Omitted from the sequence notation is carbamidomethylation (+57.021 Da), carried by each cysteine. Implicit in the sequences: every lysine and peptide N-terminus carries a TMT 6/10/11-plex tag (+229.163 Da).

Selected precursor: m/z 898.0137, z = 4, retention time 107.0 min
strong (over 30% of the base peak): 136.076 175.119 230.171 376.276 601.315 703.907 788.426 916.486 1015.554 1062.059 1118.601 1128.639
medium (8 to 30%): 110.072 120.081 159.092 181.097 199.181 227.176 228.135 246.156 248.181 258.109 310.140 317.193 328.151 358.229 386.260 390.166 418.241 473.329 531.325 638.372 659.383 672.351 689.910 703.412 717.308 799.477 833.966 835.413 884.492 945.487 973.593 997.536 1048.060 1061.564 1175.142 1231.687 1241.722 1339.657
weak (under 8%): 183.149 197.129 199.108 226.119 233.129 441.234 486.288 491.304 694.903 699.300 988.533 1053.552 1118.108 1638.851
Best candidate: QGANAYLTKPYEPTELLLLVQEQLTAAR
Match confidence: very high, 99%
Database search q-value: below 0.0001 | Observed mass: 3588.026 Da | Order not shown by the fragments: G2-A3, N4-K9, P10-E15
What each peak is: 136.076 imm(Y); 175.119 y1; 230.171 whole tag; 246.156 y2; 310.140 internal-EPT-18; 317.193 y3; 328.151 internal-EPT; 358.229 b1; 390.166 internal-PYE; 418.241 y4; 441.234 internal-PTEL; 486.288 b3; 531.325 y5; 659.383 y6; 694.903 b9-17(2+); 703.412 b9(2+); 717.308 internal-PYEPTE; 788.426 y7; 916.486 y8; 988.533 b14-17(2+); 997.536 y9-18; 1015.554 y9; 1061.564 b15(2+); 1118.108 b16(2+); 1128.639 y10; 1241.722 y11

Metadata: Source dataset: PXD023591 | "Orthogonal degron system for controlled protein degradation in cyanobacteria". The analysed material came from Synechococcus elongatus PCC 7942 = FACHB-805. The study installs and optimizes an orthogonal degron system for inducible, controlled protein degradation in the cyanobacterium Synechococcus elongatus PCC 7942. Proteome-wide effects were assessed by TMT-labelled quantitative proteomics comparing uninduced cultures with cultures induced for 2 h and 4 h, three replicates each, all multiplexed in one run. Conditions of this sample: strain: PCC 7942; method: TMT labelling, nanoLC-MS/MS Q Exactive HF-X, HCD DDA; mixed conditions: uninduced, 2 h induced, 4 h induced degron system (3 replicates each). Cleavage enzyme: trypsin.